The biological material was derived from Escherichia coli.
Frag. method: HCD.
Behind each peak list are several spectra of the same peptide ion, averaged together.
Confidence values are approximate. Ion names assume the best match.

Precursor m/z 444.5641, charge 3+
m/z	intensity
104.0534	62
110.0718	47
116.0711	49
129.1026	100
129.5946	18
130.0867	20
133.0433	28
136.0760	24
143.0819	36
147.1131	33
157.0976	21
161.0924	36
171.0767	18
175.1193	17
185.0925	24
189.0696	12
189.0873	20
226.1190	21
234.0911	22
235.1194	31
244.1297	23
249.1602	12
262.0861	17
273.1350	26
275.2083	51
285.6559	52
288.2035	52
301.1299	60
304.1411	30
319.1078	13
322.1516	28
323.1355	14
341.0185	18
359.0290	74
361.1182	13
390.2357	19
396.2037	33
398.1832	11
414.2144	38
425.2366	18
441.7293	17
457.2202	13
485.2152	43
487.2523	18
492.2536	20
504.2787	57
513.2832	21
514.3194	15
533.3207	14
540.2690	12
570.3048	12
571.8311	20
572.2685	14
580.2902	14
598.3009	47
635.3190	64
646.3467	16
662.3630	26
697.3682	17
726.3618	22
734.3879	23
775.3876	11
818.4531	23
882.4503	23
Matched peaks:
- y1 +K, 147.1131
- y2 +K, 275.2083
- y3 +D, 390.2357
- y4 +N, 504.2787
- y5 +M, 635.3190
- y6 +V, 734.3879
- b2 +SP, 185.0925
- b3 +H, 322.1516
- b4 +Y, 485.2152
- b5 +I, 598.3009
- b6 +V, 697.3682
- y1-H2O, 129.1026
- y1-NH3, 130.0867
- y2-NH3++, 129.5946
- y4-NH3, 487.2523
- y4-NH3++, 244.1297
- b3-H2O, 304.1411
- b5-H2O, 580.2902
- a2, 157.0976
- a4, 457.2202
- a5, 570.3048
- int. MND, 361.1182
- int. PHY, 398.1832
- int. HYI, 414.2144
- int. HYIV, 513.2832
- immonium M, 104.0534
- immonium H, 110.0718
- immonium Y, 136.0760
Sequence: SPHYIVMNDKK - confident, 99%
PTMs: none
Molecular formula: C59H94N16O17S
Calculated monoisotopic mass: 1330.6704 Da
Explained intensity: 49%
Cleavages seen: 9 of 10
Taxon: Escherichia coli
Order not shown by the fragments: S1-P2